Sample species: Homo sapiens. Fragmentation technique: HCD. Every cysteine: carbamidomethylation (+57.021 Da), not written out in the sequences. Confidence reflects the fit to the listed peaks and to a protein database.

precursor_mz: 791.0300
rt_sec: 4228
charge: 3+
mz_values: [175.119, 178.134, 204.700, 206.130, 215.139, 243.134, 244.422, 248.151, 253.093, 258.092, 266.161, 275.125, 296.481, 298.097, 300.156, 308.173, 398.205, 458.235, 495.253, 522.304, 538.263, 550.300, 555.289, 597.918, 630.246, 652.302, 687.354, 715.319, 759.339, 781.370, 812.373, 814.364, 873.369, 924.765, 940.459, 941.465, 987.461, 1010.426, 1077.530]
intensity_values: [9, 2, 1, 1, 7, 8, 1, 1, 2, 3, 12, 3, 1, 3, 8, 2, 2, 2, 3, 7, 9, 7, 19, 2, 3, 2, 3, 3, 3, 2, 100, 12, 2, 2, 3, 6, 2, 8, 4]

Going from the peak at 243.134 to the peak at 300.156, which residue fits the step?
A difference of 57.022 is observed; it matches glycine (G), residue mass 57.021.

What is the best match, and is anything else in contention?
LEGLHHDGQFCHKPCPPGER
Certainty: 99%

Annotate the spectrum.
m/z 175.119: y1
m/z 215.139: a2
m/z 243.134: b2
m/z 253.093: internal-HD
m/z 258.092: internal-PC
m/z 266.161: internal-HK
m/z 275.125: internal-HH
m/z 298.097: internal-CH
m/z 300.156: b3
m/z 308.173: internal-GLH
m/z 458.235: y4
m/z 522.304: a5
m/z 538.263: y5-NH3
m/z 550.300: b5
m/z 555.289: y5
m/z 687.354: b6
m/z 715.319: y6
m/z 812.373: y7
m/z 940.459: y8
m/z 987.461: b9
m/z 1077.530: y9